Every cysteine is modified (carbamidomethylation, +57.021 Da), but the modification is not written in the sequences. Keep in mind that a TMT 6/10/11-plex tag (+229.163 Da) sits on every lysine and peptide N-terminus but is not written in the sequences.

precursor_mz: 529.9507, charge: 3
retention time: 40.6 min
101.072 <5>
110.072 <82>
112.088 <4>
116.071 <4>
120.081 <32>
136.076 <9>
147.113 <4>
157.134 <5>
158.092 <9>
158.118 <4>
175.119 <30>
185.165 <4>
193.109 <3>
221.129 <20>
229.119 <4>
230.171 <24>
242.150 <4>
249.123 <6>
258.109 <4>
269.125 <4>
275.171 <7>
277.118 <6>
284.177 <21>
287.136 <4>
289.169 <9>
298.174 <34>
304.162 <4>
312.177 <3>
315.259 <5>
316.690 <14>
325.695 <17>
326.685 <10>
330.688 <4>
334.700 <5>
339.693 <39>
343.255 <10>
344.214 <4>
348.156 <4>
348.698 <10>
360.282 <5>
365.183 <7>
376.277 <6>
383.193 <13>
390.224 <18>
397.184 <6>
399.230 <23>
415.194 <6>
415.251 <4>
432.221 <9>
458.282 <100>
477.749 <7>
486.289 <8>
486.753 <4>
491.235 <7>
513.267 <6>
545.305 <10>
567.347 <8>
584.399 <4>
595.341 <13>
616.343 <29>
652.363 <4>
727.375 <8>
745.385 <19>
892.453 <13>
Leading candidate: LDHTFEALQER (0.99)
Mods: only the fixed ones
Calculated mass: 1586.8256 Da
Explained intensity: 71%
Measured neutral mass: 1586.830 Da
Identified fragments: 101.072 imm. Q; 110.072 imm. H; 112.088 imm. R-NH3; 120.081 imm. F; 158.092 y1-NH3; 175.119 y1; 221.129 internal-TF-CO; 230.171 whole tag; 242.150 internal-LQ; 249.123 internal-TF; 258.109 internal-QE; 277.118 internal-FE; 287.136 y2-NH3; 289.169 b3-H2O++; 298.174 b3++; 304.162 y2; 315.259 a1; 339.693 b4-H2O++; 343.255 b1; 348.156 internal-FEA; 348.698 b4++; 415.194 y3-NH3; 432.221 y3; 458.282 b2; 477.749 b6-H2O++; 486.753 b6++; 513.267 b7-H2O++; 545.305 y4; 567.347 a3; 595.341 b3; 616.343 y5; 727.375 y6-H2O; 745.385 y6; 892.453 y7

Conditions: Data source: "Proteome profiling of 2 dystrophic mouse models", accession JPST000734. Organism(s): Mus musculus. The sample: strain: C57BL/6 background; material: tibialis anterior muscle; health: mixed: healthy and Duchenne muscular dystrophy models; time: 80 weeks of age; multiplexed genotypes: wild type, mdx, mdx52 (3 mice each); fraction: IEF fraction 56. Enzyme used for proteolysis: trypsin. Spectra from Q Exactive, fragmentation method HCD.